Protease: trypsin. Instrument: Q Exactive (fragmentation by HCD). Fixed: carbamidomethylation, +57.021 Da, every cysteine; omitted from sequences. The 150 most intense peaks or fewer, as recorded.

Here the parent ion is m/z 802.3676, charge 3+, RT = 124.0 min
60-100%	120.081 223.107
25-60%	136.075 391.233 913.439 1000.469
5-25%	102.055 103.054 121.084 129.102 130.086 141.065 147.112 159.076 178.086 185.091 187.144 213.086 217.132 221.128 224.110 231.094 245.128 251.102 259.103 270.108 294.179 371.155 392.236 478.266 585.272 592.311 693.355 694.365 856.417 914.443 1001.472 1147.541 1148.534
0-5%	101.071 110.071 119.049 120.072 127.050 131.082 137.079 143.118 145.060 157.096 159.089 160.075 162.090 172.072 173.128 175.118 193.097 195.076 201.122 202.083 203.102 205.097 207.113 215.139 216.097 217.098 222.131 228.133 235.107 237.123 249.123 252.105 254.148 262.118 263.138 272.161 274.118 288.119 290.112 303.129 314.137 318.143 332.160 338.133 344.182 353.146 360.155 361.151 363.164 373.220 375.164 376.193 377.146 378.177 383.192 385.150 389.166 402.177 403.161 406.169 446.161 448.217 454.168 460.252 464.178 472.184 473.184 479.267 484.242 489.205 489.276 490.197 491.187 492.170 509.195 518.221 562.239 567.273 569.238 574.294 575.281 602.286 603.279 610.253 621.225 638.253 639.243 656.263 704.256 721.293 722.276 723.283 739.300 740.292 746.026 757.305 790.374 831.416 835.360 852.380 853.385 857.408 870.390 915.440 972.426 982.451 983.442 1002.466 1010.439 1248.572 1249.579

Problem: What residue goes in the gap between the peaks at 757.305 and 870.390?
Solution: gap=113.085; residue=leucine or isoleucine (L/I); residue mass=113.084

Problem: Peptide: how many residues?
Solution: 22 residues in total.

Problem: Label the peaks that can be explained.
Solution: 147.112 [y1 +K] | 294.179 [y2 +F] | 391.233 [y3 +P] | 478.266 [y4 +S] | 592.311 [y5 +N] | 693.355 [y6 +T] | 856.417 [y7 +Y] | 913.439 [y8 +G] | 1000.469 [y9 +S] | 1147.541 [y10 +F] | 1248.572 [y11 +T] | 251.102 [b2 +SY] | 338.133 [b3 +S] | 509.195 [b5 +GN] | 656.263 [b6 +F] | 757.305 [b7 +T] | 870.390 [b8 +I] | 129.102 [y1-H2O] | 130.086 [y1-NH3] | 373.220 [y3-H2O] | 460.252 [y4-H2O] | 574.294 [y5-H2O] | 575.281 [y5-NH3] | 448.217 [y8-H2O 2+] | 982.451 [y9-H2O] | 983.442 [y9-NH3] | 377.146 [b4-H2O] | 491.187 [b5-H2O] | 492.170 [b5-NH3] | 638.253 [b6-H2O] | 639.243 [b6-NH3] | 739.300 [b7-H2O] | 740.292 [b7-NH3] | 852.380 [b8-H2O] | 223.107 [a2] | 127.050 [int SG-H2O] | 131.082 [int GT-CO] | 141.065 [int GT-H2O] | 145.060 [int SG] | 157.096 [int SP-CO] | 159.076 [int GT] | 172.072 [int GN] | 185.091 [int SP] | 187.144 [int TI-CO] | 202.083 [int NS] | 207.113 [int FS-CO] | 215.139 [int TI] | 216.097 [int TN] | 217.098 [int FS-H2O] | 217.132 [int PF-CO] | 221.128 [int FT-CO] | 235.107 [int FS] | 245.128 [int PF] | 249.123 [int FT] | 254.148 [int TIG-H2O] | 259.103 [int SGN] | 262.118 [int NF] | 270.108 [int GTE-H2O] | 272.161 [int TIG] | 288.119 [int GTE] | 303.129 [int TNS] | 332.160 [int SPF] | 363.164 [int NFT] | 389.166 [int GTET] | 406.169 [int SGNF] | 102.055 [imm(E)] | 120.081 [imm(F)] | 136.075 [imm(Y)] | 121.084 [imm(F) iso1] | 137.079 [imm(Y) iso1] | 222.131 [int FT-CO iso1] | 224.110 [a2 iso1] | 252.105 [b2 iso1] | 392.236 [y3 iso1] | 479.267 [y4 iso1] | 694.365 [y6 iso1] | 853.385 [b8-H2O iso1] | 914.443 [y8 iso1] | 915.440 [y8 iso2] | 1001.472 [y9 iso1] | 1002.466 [y9 iso2] | 1148.534 [y10 iso1] | 1249.579 [y11 iso1]

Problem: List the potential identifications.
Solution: {"SYSGNFTIGTETFSGYTNSPFK": 0.99}

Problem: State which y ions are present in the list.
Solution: y1, y2, y3, y4, y5, y6, y7, y8, y9, y10 and y11.

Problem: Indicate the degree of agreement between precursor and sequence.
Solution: Theoretical m/z = 802.3693, thus error = -2.1 ppm.

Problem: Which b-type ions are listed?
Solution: b2, b3, b5, b6, b7 and b8.

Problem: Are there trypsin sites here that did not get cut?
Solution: None were missed.